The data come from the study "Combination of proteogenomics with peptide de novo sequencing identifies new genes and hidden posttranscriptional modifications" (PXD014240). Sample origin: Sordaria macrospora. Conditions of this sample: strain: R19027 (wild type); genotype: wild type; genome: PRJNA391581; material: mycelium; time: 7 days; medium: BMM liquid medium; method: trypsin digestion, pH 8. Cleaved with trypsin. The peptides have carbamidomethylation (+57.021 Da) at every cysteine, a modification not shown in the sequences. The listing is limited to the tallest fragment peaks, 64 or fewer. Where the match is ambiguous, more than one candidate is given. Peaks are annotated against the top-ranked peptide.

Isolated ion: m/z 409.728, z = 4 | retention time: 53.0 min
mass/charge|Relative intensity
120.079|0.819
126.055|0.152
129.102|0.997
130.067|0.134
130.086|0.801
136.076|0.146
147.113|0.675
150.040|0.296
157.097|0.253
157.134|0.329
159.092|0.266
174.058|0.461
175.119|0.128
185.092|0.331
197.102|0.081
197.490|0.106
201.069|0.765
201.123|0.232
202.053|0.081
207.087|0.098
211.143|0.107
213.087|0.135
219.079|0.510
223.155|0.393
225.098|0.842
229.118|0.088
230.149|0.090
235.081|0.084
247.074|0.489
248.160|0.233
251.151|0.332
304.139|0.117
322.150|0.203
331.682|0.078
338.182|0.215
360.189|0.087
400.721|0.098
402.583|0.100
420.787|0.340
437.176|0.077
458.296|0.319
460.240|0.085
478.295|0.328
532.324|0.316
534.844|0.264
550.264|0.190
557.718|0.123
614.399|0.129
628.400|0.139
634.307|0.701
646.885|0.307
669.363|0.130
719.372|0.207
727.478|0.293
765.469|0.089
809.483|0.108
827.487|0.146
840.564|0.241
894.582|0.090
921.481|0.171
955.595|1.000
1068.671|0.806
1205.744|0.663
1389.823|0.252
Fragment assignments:
147.113	y1 +K
248.160	y2 +T
458.296	y4 +PL
614.399	y5 +R
727.478	y6 +L
840.564	y7 +L
420.787	y7++
955.595	y8 +D
478.295	y8++
1068.671	y9 +I
534.844	y9++
1205.744	y10 +H
402.583	y10+++
646.885	y11++ +S
1389.823	y12 +P
247.074	b2 +MD
129.102	y1-H2O
130.086	y1-NH3
230.149	y2-H2O
219.079	a2
157.097	int(PS-CO)
185.092	int(PS)
197.102	int(SH-CO)
201.123	int(ID-CO)
207.087	int(SH-H2O)
211.143	int(PL)
213.087	int(DP)
223.155	int(HI-CO)
225.098	int(SH)
229.118	int(ID)
251.151	int(HI)
304.139	int(PSH-H2O)
322.150	int(PSH)
338.182	int(SHI)
437.176	int(DPSH)
550.264	int(PSHID)
ID: MDPSHIDLLRPLTK
ID confidence: 99%
Close rivals: none close
Mods: none | Share of listed intensity explained: 66% | Backbone bonds with an ion: 11 of 13 | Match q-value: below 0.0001 | From protein: F-box protein (SMACR_08440, A0A8S8ZHA0) | Location: 486-499 | Stretches of unproven order: M1-D2, P11-L12